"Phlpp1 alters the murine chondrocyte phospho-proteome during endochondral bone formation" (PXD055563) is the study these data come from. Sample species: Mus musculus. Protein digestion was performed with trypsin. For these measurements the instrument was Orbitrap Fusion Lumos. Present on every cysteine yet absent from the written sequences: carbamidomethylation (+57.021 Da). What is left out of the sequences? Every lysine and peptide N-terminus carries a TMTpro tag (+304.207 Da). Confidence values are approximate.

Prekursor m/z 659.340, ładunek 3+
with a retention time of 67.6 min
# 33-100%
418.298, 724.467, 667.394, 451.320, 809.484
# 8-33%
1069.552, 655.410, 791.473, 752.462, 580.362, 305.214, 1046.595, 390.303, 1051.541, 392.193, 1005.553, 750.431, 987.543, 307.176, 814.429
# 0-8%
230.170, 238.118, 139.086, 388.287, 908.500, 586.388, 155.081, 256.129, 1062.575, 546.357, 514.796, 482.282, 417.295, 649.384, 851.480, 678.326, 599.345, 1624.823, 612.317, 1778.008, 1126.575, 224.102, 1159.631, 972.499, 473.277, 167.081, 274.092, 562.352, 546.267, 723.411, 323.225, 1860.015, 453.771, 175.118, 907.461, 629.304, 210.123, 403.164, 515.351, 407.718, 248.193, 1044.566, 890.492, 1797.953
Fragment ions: 451.320 = y1 +K, 580.362 = y2 +E, 667.394 = y3 +S, 814.429 = y4 +M(ox), 407.718 = y4(2+), 972.499 = y6 +GT, 1069.552 = y7 +P, 1126.575 = y8 +G, 612.317 = y9(2+) +P, 418.298 = b1 +L, 515.351 = b2 +P, 586.388 = b3 +A, 907.461 = b6 +S(ph)PG, 562.352 = y2-H2O, 649.384 = y3-H2O, 750.431 = y4-CH4SO, 851.480 = y5-CH4SO, 908.500 = y6-CH4SO, 1005.553 = y7-CH4SO, 1051.541 = y7-H2O, 1062.575 = y8-CH4SO, 1159.631 = y9-CH4SO, 655.410 = b4-H3PO4, 752.462 = b5-H3PO4, 809.484 = b6-H3PO4, 390.303 = a1, 155.081 = int. PG, 238.118 = int. PGT-H2O, 256.129 = int. PGT, 403.164 = int. PGTM(ox), 305.214 = whole tag
Interpretation: LPAS(ph)PGPGTM(ox)SEK
Confidence in the match: 0.99
Mods: phosphorylation on S4 and oxidation on M10
Bonds covered: 11 of 12
Protein: Ptms protein (Ptms, Q66JR8)
Taxon: Mus musculus
Measured neutral mass: 1974.998 Da
Stretches of unproven order: G8-T9